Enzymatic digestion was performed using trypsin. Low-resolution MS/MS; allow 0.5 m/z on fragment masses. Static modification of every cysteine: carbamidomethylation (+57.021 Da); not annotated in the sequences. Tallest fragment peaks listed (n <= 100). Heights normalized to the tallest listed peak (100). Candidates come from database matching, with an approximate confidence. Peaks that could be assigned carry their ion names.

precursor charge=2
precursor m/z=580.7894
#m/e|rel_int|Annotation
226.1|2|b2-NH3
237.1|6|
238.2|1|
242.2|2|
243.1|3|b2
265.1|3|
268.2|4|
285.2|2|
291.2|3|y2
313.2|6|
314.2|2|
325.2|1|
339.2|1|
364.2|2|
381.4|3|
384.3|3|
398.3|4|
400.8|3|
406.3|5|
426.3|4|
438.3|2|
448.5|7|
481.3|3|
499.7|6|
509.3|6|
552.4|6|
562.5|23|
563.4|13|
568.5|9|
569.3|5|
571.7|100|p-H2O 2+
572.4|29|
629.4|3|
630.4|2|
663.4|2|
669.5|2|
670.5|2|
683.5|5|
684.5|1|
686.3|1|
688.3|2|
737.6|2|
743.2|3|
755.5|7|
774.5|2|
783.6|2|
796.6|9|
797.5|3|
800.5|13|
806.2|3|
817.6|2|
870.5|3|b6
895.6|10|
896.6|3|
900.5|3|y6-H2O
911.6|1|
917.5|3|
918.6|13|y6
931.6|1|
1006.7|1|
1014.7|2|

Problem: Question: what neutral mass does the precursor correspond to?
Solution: 1159.564 Da, the result of (m/z minus 1.00728) times 2.

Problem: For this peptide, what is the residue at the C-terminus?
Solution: Lysine, K.

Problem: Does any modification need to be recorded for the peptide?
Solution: Yes. The peptide carries the following: a heavy SILAC label on K7 and a heavy SILAC label on K8.

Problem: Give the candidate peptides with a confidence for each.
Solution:
1. NQYYWDK(+8.01)K(+8.01) (prob. 99%)

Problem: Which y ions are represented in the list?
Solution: y2 and y6.

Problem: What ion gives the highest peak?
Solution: The ion at m/z 571.7 is p-H2O 2+, corresponding to the whole peptide after loss of water.

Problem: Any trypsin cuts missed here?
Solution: None.